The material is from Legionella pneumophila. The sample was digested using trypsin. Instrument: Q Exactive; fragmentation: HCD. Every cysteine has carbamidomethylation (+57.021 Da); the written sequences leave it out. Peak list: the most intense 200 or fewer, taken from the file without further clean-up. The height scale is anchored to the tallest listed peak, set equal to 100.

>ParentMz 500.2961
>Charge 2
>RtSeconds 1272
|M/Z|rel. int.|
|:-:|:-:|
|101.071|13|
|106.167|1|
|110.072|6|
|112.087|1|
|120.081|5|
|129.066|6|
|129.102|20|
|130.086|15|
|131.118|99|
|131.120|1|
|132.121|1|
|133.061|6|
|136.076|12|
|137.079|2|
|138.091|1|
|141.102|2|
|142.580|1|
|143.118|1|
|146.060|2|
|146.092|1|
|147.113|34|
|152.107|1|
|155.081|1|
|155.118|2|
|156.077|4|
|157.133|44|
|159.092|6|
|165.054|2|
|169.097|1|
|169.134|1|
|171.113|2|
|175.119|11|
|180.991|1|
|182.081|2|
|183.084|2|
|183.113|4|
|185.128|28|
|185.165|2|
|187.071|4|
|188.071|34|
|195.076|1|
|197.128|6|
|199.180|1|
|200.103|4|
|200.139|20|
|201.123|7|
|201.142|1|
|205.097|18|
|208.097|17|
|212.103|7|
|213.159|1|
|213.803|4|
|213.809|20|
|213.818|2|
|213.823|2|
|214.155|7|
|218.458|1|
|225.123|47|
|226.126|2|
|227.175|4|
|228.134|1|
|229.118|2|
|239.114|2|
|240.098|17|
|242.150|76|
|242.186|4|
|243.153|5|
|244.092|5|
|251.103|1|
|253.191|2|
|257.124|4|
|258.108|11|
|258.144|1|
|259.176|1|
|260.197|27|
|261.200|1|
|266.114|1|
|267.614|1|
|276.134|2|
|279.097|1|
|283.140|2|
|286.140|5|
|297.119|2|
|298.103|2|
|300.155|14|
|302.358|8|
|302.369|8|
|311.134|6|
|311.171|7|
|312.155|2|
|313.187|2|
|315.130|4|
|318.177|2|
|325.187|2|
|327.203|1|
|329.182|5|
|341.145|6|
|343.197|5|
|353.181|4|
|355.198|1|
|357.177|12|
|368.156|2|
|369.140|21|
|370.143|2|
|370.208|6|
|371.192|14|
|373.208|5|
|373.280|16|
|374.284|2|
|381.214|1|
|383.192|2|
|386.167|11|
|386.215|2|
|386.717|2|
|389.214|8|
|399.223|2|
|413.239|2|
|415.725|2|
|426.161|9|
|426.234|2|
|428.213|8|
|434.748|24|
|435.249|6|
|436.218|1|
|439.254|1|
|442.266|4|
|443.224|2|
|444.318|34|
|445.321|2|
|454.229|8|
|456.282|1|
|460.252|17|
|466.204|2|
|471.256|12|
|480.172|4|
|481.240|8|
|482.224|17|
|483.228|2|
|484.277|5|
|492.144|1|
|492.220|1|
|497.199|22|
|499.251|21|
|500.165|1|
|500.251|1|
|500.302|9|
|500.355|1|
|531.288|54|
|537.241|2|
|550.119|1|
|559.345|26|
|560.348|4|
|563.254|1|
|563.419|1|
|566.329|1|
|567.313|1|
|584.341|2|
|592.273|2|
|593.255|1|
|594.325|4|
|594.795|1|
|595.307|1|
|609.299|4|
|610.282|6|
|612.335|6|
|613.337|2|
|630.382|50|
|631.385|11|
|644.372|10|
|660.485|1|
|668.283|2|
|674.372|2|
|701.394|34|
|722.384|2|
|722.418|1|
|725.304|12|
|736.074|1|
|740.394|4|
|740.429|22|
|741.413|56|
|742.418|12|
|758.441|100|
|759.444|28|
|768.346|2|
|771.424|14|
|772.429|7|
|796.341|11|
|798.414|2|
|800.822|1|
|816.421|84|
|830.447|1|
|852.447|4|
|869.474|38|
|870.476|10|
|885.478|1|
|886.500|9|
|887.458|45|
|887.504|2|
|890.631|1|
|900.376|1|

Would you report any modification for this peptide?
No reportable modification.

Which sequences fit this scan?
LQQADALLK
Confidence: 99%

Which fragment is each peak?
758.441	y7
242.150	b2
741.413	y7-NH3
630.382	y6
225.123	b2-NH3
869.474	y8-NH3
444.318	y4
147.113	y1
759.444	y7 M+1
260.197	y2
559.345	y5
434.748	y8-H2O++
740.429	y7-H2O
129.102	y1-H2O
373.280	y3
130.086	y1-NH3
371.192	int. ADAL
300.155	int. DAL
101.071	immonium Q
742.418	y7-NH3 M+1
631.385	y6 M+1
258.108	int. ADA
386.167	int. QADA
870.476	y8-NH3 M+1
886.500	y8
214.155	a2
610.282	b6-NH3
370.208	b3
435.249	y8-H2O++ M+1
243.153	b2 M+1
242.186	y2-H2O
315.130	int. QAD
560.348	y5 M+1
609.299	b6-H2O
353.181	b3-NH3
740.394	b7
887.504	y8 M+1
413.239	int. DALL
445.321	y4 M+1
226.126	b2-NH3 M+1
722.384	b7-H2O
374.284	y3 M+1
261.200	y2 M+1

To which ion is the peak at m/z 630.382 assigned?
What appears at m/z 630.382 is y6, namely the last 6 residues (ADALLK), charge 1+.

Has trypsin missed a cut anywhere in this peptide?
No site was missed.

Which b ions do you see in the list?
b2, b3 and b7.